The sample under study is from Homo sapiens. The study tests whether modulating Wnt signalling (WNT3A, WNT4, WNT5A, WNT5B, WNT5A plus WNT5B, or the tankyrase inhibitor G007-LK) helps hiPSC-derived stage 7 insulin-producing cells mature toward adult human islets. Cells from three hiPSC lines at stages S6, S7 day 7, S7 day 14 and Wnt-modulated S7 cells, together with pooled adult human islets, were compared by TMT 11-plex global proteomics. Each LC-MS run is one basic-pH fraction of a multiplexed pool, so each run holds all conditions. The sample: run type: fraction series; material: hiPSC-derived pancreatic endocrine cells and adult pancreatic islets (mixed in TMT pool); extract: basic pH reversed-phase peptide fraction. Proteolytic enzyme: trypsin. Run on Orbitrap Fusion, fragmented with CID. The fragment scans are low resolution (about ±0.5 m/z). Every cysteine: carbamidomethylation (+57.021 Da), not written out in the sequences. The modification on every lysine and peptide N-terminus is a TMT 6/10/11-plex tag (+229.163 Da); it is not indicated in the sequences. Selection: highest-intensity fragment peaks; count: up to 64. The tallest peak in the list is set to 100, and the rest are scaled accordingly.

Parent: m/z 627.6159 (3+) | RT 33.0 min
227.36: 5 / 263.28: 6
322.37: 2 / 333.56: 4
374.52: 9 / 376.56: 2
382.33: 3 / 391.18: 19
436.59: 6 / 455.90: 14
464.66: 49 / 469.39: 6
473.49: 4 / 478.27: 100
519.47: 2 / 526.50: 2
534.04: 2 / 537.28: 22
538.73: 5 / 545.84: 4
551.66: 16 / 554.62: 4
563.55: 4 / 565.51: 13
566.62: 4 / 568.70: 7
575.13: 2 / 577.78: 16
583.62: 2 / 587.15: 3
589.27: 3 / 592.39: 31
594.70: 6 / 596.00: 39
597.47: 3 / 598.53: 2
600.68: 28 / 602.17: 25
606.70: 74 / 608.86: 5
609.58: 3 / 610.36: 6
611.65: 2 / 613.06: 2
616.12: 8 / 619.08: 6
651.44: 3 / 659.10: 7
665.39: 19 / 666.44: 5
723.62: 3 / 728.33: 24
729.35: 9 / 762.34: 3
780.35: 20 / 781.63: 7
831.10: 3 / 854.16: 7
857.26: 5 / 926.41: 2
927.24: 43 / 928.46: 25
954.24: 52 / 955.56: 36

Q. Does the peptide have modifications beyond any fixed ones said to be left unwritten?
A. Yes, the peptide has oxidation on M6.

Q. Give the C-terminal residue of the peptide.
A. Arginine, R.

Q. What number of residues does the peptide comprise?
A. The peptide is 13 residues long.

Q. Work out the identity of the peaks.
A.
464.66	b6++
537.28	b3
551.66	y8++
565.51	y4
566.62	y4 13C
608.86	y9++
665.39	b4
666.44	b4 13C
728.33	y5
729.35	y5 13C
762.34	b5-H2O
780.35	b5 or b11++
857.26	y6
927.24	b6
954.24	y7

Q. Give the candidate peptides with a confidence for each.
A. SGYQDM[+15.9949]PEYENFR, 99%

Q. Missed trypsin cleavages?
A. None were missed.

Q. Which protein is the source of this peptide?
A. Protein transport protein Sec23A (SEC23A, Q15436), residues 670 to 682.

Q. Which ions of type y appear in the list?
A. y4, y5, y6, y7, y8 and y9.